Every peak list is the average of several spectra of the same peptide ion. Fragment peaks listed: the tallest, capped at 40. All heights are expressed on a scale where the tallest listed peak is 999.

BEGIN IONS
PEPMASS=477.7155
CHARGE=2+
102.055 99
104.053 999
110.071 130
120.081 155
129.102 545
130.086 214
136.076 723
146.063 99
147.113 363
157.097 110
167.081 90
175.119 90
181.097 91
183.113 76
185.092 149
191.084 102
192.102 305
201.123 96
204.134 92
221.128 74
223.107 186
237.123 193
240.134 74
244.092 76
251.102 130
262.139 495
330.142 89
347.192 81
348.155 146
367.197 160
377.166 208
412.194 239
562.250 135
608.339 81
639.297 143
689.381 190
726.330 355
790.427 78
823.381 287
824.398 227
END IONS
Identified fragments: y1 +K = 147.113, y2 +D = 262.139, y3 +D = 377.166, y5 +YV = 639.297, y6 +S = 726.330, y7 +P = 823.381, y7++ = 412.194, y1-H2O = 129.102, y1-NH3 = 130.086, int(PS-CO) = 157.097, int(PS-H2O) = 167.081, int(PS) = 185.092, int(SY-CO) = 223.107, int(SY) = 251.102, int(PSY-H2O) = 330.142, int(PSY) = 348.155, int(PSYVD) = 562.250, imm M = 104.053, imm Y = 136.076, y7 isotope = 824.398
Best hit: MPSYVDDK - high
Modifications: none
Chemical formula: C41H63N9O15S
Theoretical neutral mass: 953.4164 Da
Share of listed intensity explained: 71%
Protein: Uncharacterized protein YfdI (yfdI, P76507)
Residues: 254-261
Taxon: Escherichia coli
Residues the ladder does not order: Y4-V5

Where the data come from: The sample was obtained from Escherichia coli. Fragmentation method: HCD.